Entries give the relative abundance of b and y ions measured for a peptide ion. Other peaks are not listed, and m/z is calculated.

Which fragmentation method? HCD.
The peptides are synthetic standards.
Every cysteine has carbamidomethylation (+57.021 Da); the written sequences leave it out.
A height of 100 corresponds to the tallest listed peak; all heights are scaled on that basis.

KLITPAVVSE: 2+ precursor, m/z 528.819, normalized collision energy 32
148.06 <38%> y1+
235.09 <100%> y2+
312.71 <2%> b6++
334.16 <7%> y3+
355.27 <7%> b3+
362.24 <3%> b7++
455.29 <2%> b9++
456.32 <10%> b4+
601.32 <4%> y6+
624.41 <20%> b6+
702.37 <2%> y7+
723.48 <49%> b7+
822.54 <25%> b8+
909.58 <4%> b9+

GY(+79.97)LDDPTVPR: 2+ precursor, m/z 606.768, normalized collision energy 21
175.12 <2%> y1+
272.17 <100%> y2+
301.06 <28%> b2+
371.24 <5%> y3+
414.14 <19%> b3+
456.74 <3%> y8++
472.29 <2%> y4+
529.17 <16%> b4+
569.34 <57%> y5+
644.20 <40%> b5+
684.37 <17%> y6+
799.39 <23%> y7+
842.30 <3%> b7+
912.48 <20%> y8+
941.37 <63%> b8+

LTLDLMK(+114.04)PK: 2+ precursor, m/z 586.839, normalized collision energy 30
147.11 <15%> y1+
215.14 <61%> b2+
244.17 <40%> y2+
365.72 <4%> y5++
443.25 <25%> b4+
479.77 <10%> y7++
486.30 <37%> y3+
530.30 <11%> y8++
617.34 <55%> y4+
687.37 <3%> b6+
730.43 <50%> y5+
845.45 <100%> y6+
929.51 <8%> b7+
958.54 <97%> y7+
1059.59 <26%> y8+

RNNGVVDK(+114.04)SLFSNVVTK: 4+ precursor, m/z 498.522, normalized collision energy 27
147.11 <25%> y1+
193.10 <9%> b3++
221.61 <14%> b4++
248.16 <12%> y2+
271.15 <12%> b2+
347.23 <17%> y3+
385.19 <16%> b3+
397.72 <5%> y7++
442.22 <100%> b4+
446.30 <7%> y4+
484.27 <8%> y12+++
497.78 <13%> y9++
517.29 <19%> y13+++
541.28 <57%> b5+
542.78 <4%> b9++
560.34 <14%> y5+
599.32 <4%> b10++
618.85 <17%> y10++
640.35 <48%> b6+
647.37 <47%> y6+
676.36 <24%> y11++
725.90 <34%> y12++
755.38 <10%> b7+
773.39 <7%> b13++
794.44 <31%> y7+
907.52 <9%> y8+
994.56 <22%> y9+

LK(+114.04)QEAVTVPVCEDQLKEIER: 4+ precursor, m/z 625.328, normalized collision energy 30
175.12 <14%> y1+
304.16 <4%> y2+
342.69 <2%> b5++
356.23 <3%> b2+
417.25 <6%> y3+
442.75 <6%> b7++
484.29 <5%> b3+
505.92 <25%> y12+++
546.29 <11%> y4+
580.30 <2%> y9++
613.33 <8%> b4+
660.32 <56%> y10++
674.38 <10%> y5+
684.37 <16%> b5+
709.85 <18%> y11++
758.38 <100%> y12++
783.44 <8%> b6+
787.47 <5%> y6+
807.91 <4%> y13++
858.44 <3%> y14++
884.48 <10%> b7+
915.53 <6%> y7+
1030.55 <6%> y8+
1159.60 <3%> y9+

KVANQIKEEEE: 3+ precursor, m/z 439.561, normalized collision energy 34
148.06 <100%> y1+
207.13 <3%> b4++
228.17 <7%> b2+
271.16 <2%> b5++
299.21 <8%> b3+
456.27 <5%> b8++
520.79 <8%> b9++
541.31 <12%> b5+
585.31 <4%> b10++
654.39 <13%> b6+
663.28 <8%> y5+
776.37 <1%> y6+
782.49 <2%> b7+

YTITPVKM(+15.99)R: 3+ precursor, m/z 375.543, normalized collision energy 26
175.12 <3%> y1+
265.12 <13%> b2+
275.16 <2%> y4++
322.15 <5%> y2+
323.69 <100%> y5++
374.21 <74%> y6++
430.75 <30%> y7++
450.25 <15%> y3+
479.25 <3%> b4+
481.28 <90%> y8++
549.32 <8%> y4+
646.37 <87%> y5+
747.42 <33%> y6+

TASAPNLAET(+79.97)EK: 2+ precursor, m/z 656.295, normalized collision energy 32
147.11 <5%> y1+
173.09 <74%> b2+
260.12 <36%> b3+
457.17 <8%> y3+
491.22 <46%> y8++
657.25 <17%> y5+
770.33 <12%> y6+
981.43 <100%> y8+
1052.47 <11%> y9+
1139.50 <42%> y10+

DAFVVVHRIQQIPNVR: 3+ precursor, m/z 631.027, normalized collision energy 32
175.12 <7%> y1+
187.07 <12%> b2+
334.14 <40%> b3+
433.21 <15%> b4+
462.76 <1%> b8++
485.28 <11%> y4+
532.28 <4%> b5+
562.34 <12%> y9++
583.33 <1%> b10++
598.37 <2%> y5+
630.87 <40%> y10++
647.36 <2%> b11++
680.40 <61%> y11++
726.43 <2%> y6+
729.94 <100%> y12++
779.47 <48%> y13++
853.00 <15%> y14++
854.48 <3%> y7+
967.57 <2%> y8+

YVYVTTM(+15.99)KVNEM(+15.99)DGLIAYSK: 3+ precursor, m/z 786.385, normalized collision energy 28
147.11 <5%> y1+
234.14 <14%> y2+
263.14 <100%> b2+
397.21 <13%> y3+
426.20 <44%> b3+
468.25 <26%> y4+
525.27 <8%> b4+
581.33 <10%> y5+
608.31 <1%> b10++
626.32 <2%> b5+
672.83 <2%> b11++
694.41 <3%> y6+
742.38 <11%> y13++
751.43 <14%> y7+
815.89 <13%> y14++
866.42 <29%> y15++
916.94 <95%> y16++
966.48 <43%> y17++
1013.50 <9%> y9+
1048.01 <95%> y18++
1097.54 <5%> y19++
1142.54 <4%> y10+
1256.58 <14%> y11+
1355.65 <5%> y12+

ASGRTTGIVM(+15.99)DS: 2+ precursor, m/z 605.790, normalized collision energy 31
106.05 <4%> y1+
159.08 <3%> b2+
221.08 <20%> y2+
368.11 <50%> y3+
372.20 <3%> b4+
372.70 <8%> b8++
422.24 <11%> b9++
467.18 <17%> y4+
473.25 <3%> b5+
495.76 <6%> b10++
553.27 <4%> b11++
574.29 <24%> b6+
631.32 <13%> b7+
744.40 <89%> b8+
843.47 <100%> b9+
990.50 <17%> b10+
1052.50 <3%> y10+